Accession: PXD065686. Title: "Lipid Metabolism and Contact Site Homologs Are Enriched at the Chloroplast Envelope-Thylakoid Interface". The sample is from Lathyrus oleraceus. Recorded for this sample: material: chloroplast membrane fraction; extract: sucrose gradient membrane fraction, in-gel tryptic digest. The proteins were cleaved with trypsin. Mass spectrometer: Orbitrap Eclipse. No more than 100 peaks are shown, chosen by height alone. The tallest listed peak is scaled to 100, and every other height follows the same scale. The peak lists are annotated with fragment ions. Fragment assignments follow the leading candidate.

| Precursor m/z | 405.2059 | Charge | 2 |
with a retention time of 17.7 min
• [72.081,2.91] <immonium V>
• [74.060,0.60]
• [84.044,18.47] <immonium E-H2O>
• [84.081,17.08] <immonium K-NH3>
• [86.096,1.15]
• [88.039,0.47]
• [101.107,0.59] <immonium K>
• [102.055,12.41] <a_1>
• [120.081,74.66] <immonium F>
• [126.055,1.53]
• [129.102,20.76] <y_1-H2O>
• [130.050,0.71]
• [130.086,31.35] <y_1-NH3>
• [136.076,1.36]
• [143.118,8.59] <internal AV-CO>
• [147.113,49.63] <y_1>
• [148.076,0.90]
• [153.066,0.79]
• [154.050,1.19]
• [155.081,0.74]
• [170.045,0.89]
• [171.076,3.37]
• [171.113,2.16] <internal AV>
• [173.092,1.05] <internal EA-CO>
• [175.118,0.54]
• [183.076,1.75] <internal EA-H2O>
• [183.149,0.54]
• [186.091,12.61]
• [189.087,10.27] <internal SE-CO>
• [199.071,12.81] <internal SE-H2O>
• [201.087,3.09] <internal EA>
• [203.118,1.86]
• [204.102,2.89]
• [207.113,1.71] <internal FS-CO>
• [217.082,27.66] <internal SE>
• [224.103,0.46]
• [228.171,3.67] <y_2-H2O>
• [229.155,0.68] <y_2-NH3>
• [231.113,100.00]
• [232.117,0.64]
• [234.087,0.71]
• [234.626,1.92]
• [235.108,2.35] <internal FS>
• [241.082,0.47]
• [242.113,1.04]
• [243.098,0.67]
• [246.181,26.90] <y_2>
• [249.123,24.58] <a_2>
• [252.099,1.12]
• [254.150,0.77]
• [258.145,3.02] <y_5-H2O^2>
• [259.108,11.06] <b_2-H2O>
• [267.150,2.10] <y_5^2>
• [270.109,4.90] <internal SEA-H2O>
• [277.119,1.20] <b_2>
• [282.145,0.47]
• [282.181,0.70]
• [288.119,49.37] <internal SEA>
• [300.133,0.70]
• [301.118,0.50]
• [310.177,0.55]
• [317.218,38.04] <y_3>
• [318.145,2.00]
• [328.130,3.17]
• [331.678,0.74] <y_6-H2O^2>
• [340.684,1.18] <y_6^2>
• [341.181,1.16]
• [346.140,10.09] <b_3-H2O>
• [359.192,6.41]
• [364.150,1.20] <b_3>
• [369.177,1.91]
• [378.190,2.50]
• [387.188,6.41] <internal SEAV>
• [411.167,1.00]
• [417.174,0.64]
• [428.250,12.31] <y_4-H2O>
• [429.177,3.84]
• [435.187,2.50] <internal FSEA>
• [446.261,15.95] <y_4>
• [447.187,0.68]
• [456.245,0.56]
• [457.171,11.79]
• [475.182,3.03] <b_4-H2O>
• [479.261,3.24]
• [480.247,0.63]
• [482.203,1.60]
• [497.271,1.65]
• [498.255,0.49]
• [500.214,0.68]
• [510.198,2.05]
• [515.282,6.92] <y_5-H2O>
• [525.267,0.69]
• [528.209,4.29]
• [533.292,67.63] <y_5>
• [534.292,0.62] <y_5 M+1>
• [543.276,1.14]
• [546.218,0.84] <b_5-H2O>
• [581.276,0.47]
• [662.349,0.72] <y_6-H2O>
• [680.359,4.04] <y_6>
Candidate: EFSEAVK [99%]
Modified residues: none
Explained intensity: 75%
Cleavages seen: 6 of 6
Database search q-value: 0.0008
Precursor neutral mass: 808.397 Da